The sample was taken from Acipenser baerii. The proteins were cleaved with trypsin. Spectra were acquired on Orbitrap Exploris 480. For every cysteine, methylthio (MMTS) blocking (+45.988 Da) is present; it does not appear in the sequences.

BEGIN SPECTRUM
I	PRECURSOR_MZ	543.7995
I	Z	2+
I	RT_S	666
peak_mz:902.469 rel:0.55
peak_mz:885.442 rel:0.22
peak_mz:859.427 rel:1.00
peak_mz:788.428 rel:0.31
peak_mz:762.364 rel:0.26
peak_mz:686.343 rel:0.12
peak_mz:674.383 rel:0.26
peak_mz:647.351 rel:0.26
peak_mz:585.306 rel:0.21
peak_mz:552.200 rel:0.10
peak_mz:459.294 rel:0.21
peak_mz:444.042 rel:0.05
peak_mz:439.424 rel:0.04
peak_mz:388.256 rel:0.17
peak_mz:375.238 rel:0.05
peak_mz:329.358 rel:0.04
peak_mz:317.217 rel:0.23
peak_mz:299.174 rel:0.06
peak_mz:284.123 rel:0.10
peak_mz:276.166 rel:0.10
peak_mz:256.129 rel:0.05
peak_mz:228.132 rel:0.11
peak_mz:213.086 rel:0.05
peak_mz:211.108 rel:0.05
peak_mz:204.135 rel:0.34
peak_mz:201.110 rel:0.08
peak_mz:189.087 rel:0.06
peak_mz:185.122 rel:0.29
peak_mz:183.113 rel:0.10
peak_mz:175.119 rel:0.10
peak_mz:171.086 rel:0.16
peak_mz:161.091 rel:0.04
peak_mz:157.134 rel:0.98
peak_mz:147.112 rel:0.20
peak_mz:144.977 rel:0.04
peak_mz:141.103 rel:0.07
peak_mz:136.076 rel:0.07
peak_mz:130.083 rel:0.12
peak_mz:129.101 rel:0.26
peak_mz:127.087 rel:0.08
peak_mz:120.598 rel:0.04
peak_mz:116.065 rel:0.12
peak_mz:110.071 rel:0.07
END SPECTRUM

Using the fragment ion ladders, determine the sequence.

With m/z 543.7995 and charge 2+, the precursor has a neutral mass of 1085.584 Da.

y ladder, starting at 19.018 for water plus a proton, read from the C-terminus:
y1 147.112: +128.094 = K
y2 204.135: +57.023 = G
y3 317.217: +113.082 = L/I
y4 388.256: +71.039 = A
y5 459.294: +71.038 = A
y7 674.383: +215.089 = a gap (could be N + T, or Q + S, in either order)
y8 788.428: +114.045 = N
y9 902.469: +114.041 = N
How far from the last y ion to MH+? 184.12 = a gap (could be A + L/I, in either order)

Result: {184.12}NN{215.089}AALGK, incomplete where a mass is shown. Mass does not tell L from I, so L stands for either.

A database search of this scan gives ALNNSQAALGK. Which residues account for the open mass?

Gap 184.12 -> AL (184.121)
Gap 215.089 -> SQ (215.091)
Total: 1085.583 Da calculated, 1085.584 Da from the precursor.

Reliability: high, 99%
Annotation: y1 at 147.112 | y2 at 204.135 | y3 at 317.217 | y4 at 388.256 | y5 at 459.294 | y7 at 674.383 | y8 at 788.428 | y9 at 902.469 | b3 at 299.174 | y1-H2O at 129.101 | y9-NH3 at 885.442 | a2 at 157.134